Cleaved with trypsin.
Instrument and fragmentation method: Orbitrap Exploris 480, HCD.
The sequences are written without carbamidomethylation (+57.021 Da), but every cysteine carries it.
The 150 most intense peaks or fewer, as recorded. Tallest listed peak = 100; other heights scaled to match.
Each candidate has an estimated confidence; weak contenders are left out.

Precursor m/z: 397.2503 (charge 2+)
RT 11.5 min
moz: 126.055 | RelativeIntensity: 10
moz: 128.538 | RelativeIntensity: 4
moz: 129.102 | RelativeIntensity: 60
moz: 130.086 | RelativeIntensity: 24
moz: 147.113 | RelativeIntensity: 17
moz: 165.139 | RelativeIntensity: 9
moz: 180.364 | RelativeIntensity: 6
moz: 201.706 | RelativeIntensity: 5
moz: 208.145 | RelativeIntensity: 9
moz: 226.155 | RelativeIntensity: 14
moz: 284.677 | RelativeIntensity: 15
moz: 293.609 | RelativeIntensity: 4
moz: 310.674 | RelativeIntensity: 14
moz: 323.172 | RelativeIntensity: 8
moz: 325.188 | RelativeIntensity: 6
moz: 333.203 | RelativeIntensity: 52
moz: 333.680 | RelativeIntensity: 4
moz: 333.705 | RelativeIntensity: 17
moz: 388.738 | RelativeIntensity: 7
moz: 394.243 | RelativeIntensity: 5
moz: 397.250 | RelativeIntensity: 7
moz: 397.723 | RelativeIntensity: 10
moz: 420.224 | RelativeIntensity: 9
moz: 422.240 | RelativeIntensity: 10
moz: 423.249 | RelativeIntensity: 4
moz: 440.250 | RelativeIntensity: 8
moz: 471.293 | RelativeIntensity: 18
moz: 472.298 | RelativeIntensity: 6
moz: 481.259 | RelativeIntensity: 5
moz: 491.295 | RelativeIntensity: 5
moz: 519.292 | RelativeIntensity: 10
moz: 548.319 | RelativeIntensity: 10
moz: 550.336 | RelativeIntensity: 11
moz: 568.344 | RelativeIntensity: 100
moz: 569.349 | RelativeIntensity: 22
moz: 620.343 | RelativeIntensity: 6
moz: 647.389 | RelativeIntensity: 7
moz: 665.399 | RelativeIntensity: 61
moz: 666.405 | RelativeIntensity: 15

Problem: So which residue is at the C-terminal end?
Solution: Lysine, symbol K.

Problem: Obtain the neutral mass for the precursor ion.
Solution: 792.486 Da, where the mass equals 2 times (m/z − 1.00728).

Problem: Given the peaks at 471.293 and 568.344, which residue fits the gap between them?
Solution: The observed gap, 97.051, agrees with the residue mass of proline (P), 97.053.

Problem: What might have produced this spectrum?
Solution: KPPPGAVK (99%)

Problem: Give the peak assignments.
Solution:
- y1-18, 129.102
- y1-17, 130.086
- y1, 147.113
- b2-18, 208.145
- b2, 226.155
- y6(2+), 284.677
- internal PPGA, 323.172
- internal PGAV, 325.188
- y7(2+), 333.203
- y7(2+) iso1, 333.705
- p-17(2+), 388.738
- p(2+), 397.250
- internal PPPGA, 420.224
- internal PPGAV, 422.240
- y5, 471.293
- y5 iso1, 472.298
- internal PPPGAV, 519.292
- b6, 548.319
- y6, 568.344
- y6 iso1, 569.349
- b7, 647.389
- y7, 665.399
- y7 iso1, 666.405

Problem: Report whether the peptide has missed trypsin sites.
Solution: None present.

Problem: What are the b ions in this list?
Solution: b2, b6 and b7.

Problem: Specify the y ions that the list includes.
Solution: y1, y5, y6 and y7.